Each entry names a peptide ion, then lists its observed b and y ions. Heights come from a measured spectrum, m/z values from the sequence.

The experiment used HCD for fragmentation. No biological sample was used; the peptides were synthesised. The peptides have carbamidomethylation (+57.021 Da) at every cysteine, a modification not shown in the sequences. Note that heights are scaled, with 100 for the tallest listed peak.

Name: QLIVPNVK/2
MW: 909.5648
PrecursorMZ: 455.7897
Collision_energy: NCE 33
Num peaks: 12
147.113 11 y(1)
229.142 2 y(4)(2+)
242.150 6 b(2)
246.181 10 y(2)
355.234 3 b(3)
360.224 15 y(3)
457.277 100 y(4)
556.345 20 y(5)
665.398 2 b(6)
669.429 14 y(6)
764.466 2 b(7)
782.513 1 y(7)

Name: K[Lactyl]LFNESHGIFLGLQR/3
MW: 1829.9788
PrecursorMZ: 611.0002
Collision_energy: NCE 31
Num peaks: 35
175.119 38 y(1)
231.142 1 b(3)(2+)
293.687 1 y(5)(2+)
303.178 9 y(2)
314.207 34 b(2)
367.221 4 y(6)(2+)
396.200 1 b(6)(2+)
416.262 6 y(3)
461.276 13 b(3)
464.730 5 b(7)(2+)
473.283 37 y(4)
493.241 21 b(8)(2+)
520.804 27 y(9)(2+)
549.783 3 b(9)(2+)
564.320 19 y(10)(2+)
575.319 4 b(4)
586.367 32 y(5)
623.317 5 b(10)(2+)
628.841 11 y(11)(2+)
685.862 26 y(12)(2+)
733.436 52 y(6)
759.397 100 y(13)(2+)
791.393 1 b(6)
815.939 36 y(14)(2+)
846.520 16 y(7)
903.541 62 y(8)
985.474 5 b(8)
1040.600 15 y(9)
1098.558 3 b(9)
1127.632 12 y(10)
1245.626 1 b(10)
1256.675 4 y(11)
1370.718 3 y(12)
1415.732 1 b(12)
1528.816 1 b(13)

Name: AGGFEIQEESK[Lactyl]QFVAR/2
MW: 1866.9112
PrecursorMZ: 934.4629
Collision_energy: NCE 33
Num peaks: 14
175.119 84 y(1)
186.087 22 b(3)
246.156 29 y(2)
333.156 11 b(4)
345.224 14 y(3)
462.198 27 b(5)
492.293 18 y(4)
820.468 12 y(6)
907.500 39 y(7)
1036.542 63 y(8)
1165.585 61 y(9)
1293.643 100 y(10)
1406.727 47 y(11)
1535.770 22 y(12)

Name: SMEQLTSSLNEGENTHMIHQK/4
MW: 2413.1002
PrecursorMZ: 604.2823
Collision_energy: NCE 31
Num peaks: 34
147.113 82 y(1)
219.080 62 b(2)
275.171 49 y(2)
348.122 17 b(3)
397.211 2 y(6)(2+)
412.230 52 y(3)
447.734 8 y(7)(2+)
476.181 27 b(4)
504.756 16 y(8)(2+)
517.584 3 y(13)(3+)
525.314 17 y(4)
569.277 11 y(9)(2+)
589.265 54 b(5)
597.788 100 y(10)(2+)
656.355 25 y(5)
662.309 73 y(11)(2+)
690.313 34 b(6)
719.331 100 y(12)(2+)
775.873 47 y(13)(2+)
776.363 31 y(20)(3+)
793.414 35 y(6)
819.389 32 y(14)(2+)
862.905 27 y(15)(2+)
864.377 10 b(8)
894.461 24 y(7)
913.429 11 y(16)(2+)
969.971 7 y(17)(2+)
977.461 1 b(9)
1008.504 20 y(8)
1137.547 3 y(9)
1194.568 7 y(10)
1323.611 3 y(11)
1437.654 3 y(12)
1550.738 1 y(13)

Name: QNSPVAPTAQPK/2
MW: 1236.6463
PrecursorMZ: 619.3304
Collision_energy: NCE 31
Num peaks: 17
147.113 55 y(1)
243.109 35 b(2)
244.166 100 y(2)
321.184 6 y(6)(2+)
330.141 17 b(3)
372.224 11 y(3)
427.194 7 b(4)
443.261 2 y(4)
454.764 8 y(9)(2+)
498.280 18 y(10)(2+)
641.362 45 y(6)
712.399 44 y(7)
811.467 13 y(8)
866.437 9 b(9)
908.520 23 y(9)
994.495 1 b(10)
995.552 12 y(10)

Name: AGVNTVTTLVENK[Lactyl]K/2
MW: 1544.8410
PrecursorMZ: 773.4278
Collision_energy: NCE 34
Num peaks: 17
129.066 2 b(2)
147.113 7 y(1)
228.134 14 b(3)
342.177 8 b(4)
347.229 20 y(2)
443.225 10 b(5)
461.272 27 y(3)
542.293 3 b(6)
590.314 32 y(4)
643.341 1 b(7)
689.383 32 y(5)
802.467 22 y(6)
903.515 29 y(7)
1004.562 100 y(8)
1103.631 32 y(9)
1204.678 19 y(10)
1318.721 12 y(11)

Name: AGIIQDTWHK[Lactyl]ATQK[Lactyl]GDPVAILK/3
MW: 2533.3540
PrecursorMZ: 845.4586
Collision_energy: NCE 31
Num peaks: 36
129.066 6 b(2)
147.113 46 y(1)
187.144 3 y(3)(2+)
242.150 100 b(3)
320.723 2 y(6)(2+)
355.234 16 b(4)
373.281 22 y(3)
444.318 22 y(4)
483.293 3 b(5)
506.806 1 y(9)(2+)
543.386 3 y(5)
570.835 4 y(10)(2+)
598.320 11 b(6)
640.439 54 y(6)
697.857 1 b(12)(2+)
755.466 8 y(7)
812.488 20 y(8)
825.465 19 y(14)(2+)
885.446 1 b(8)
890.455 2 b(15)(2+)
918.504 12 y(15)(2+)
969.028 1 y(16)(2+)
996.495 5 b(17)(2+)
1012.604 17 y(9)
1022.505 3 b(9)
1026.542 19 y(17)(2+)
1046.029 3 b(18)(2+)
1090.571 9 y(18)(2+)
1140.662 11 y(10)
1147.113 11 y(19)(2+)
1203.655 7 y(20)(2+)
1222.621 4 b(10)
1293.659 5 b(11)
1312.747 8 y(12)
1394.706 5 b(12)
1522.765 1 b(13)

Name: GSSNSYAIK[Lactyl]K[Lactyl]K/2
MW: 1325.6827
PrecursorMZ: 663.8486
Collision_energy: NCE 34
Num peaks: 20
145.061 12 b(2)
147.113 18 y(1)
232.093 1 b(3)
346.136 3 b(4)
347.229 62 y(2)
433.168 5 b(5)
447.768 2 y(6)(2+)
491.284 1 y(7)(2+)
547.345 85 y(3)
548.306 4 y(8)(2+)
596.231 1 b(6)
635.338 4 y(10)(2+)
660.429 56 y(4)
667.268 1 b(7)
731.466 100 y(5)
780.352 1 b(8)
894.529 55 y(6)
981.562 45 y(7)
1095.604 11 y(8)
1182.636 5 y(9)

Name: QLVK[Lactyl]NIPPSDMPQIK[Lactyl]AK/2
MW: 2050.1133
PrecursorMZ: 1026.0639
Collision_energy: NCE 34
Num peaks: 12
147.113 10 y(1)
218.150 9 y(2)
242.150 22 b(2)
341.218 16 b(3)
418.266 14 y(3)
531.350 7 y(4)
541.334 4 b(4)
655.377 7 b(5)
756.461 34 y(6)
887.502 15 y(7)
1186.614 12 y(10)
1283.666 100 y(11)

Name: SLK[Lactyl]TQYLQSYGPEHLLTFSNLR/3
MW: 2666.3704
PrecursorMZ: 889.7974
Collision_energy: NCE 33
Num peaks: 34
175.119 23 y(1)
201.123 27 b(2)
288.203 5 y(2)
401.239 100 b(3)
402.246 24 y(3)
489.278 19 y(4)
502.287 15 b(4)
550.814 20 y(9)(2+)
630.346 4 b(5)
636.346 33 y(5)
663.862 19 y(11)(2+)
692.373 49 y(12)(2+)
737.394 74 y(6)
773.904 32 y(13)(2+)
793.409 9 b(6)
817.420 62 y(14)(2+)
850.478 94 y(7)
881.450 32 y(15)(2+)
937.992 57 y(16)(2+)
963.562 63 y(8)
1019.523 50 y(17)(2+)
1034.552 7 b(8)
1083.553 18 y(18)(2+)
1100.621 48 y(9)
1121.584 3 b(9)
1134.076 52 y(19)(2+)
1229.664 9 y(10)
1234.134 11 y(20)(2+)
1326.716 59 y(11)
1383.738 99 y(12)
1546.801 28 y(13)
1633.833 47 y(14)
1761.892 15 y(15)
1874.976 6 y(16)

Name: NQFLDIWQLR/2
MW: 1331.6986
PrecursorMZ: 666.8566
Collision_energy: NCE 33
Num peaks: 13
175.119 15 y(1)
243.109 53 b(2)
288.203 7 y(2)
390.177 28 b(3)
416.262 12 y(3)
472.272 1 y(7)(2+)
602.341 40 y(4)
618.288 2 b(5)
715.425 46 y(5)
731.372 2 b(6)
830.452 73 y(6)
943.536 69 y(7)
1090.604 100 y(8)